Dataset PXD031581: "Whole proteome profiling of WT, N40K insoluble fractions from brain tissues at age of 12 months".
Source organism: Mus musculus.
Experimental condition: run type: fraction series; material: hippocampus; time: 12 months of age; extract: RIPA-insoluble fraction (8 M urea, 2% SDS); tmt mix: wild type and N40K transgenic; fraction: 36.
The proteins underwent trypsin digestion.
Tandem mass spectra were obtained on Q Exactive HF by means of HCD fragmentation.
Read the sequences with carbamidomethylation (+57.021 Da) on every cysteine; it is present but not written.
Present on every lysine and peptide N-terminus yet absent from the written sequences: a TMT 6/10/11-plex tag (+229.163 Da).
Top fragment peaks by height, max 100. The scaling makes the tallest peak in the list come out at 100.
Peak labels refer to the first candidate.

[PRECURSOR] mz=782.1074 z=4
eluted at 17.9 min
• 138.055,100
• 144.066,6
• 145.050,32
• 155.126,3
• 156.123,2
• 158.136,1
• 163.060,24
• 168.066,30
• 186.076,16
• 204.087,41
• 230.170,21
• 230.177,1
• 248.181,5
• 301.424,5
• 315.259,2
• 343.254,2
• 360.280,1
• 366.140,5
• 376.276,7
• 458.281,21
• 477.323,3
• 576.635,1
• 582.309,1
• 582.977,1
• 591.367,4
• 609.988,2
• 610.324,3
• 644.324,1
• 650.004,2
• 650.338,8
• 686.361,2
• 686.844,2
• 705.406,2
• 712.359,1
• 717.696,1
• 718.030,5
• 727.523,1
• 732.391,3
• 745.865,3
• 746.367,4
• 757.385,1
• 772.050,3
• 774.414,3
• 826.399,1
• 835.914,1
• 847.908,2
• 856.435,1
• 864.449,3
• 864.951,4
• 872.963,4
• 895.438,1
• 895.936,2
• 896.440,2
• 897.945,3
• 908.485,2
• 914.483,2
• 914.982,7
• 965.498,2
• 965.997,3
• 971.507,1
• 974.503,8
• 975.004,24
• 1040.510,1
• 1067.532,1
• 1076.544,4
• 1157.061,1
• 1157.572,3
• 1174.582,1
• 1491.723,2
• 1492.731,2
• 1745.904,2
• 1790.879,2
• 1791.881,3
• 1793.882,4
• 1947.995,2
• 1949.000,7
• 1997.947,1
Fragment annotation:
376.276  y1
477.323  y2
591.367  y3
705.406  y4
971.507  y6
644.324  y8^2+
343.254  b1
458.281  b2
774.414  b4
1040.510  b6
757.385  b4-NH3
315.259  a1
138.055  HexNAc fragment
144.066  HexNAc fragment
168.066  HexNAc-2H2O
186.076  HexNAc-H2O
204.087  HexNAc
366.140  HexHexNAc
582.309  Y0^3+
650.004  Y1^3+
717.696  Y2^3+
872.963  Y0^2+
974.503  Y1^2+
1157.061  Y3^2+
1947.995  Y1
230.170  intact tag
650.338  Y1^3+ 13C
718.030  Y2^3+ 13C
975.004  Y1^2+ 13C
1157.572  Y3^2+ 13C
1949.000  Y1 13C
Suggested sequence: LDCRHEN[Glycan:HexNAc2Hex6]NTK picked at isotope +2
Est. probability: 90%
Modifications: an N-glycan of composition HexNAc2Hex6 on N7; Chemical formula: C118[13C]8H209N23[15N]2O63S; Calculated mass: 3122.3849 Da; Matched intensity: 68%; Bonds covered: 7 of 9; Order not fixed by the main ion series: C3-R4, H5-E6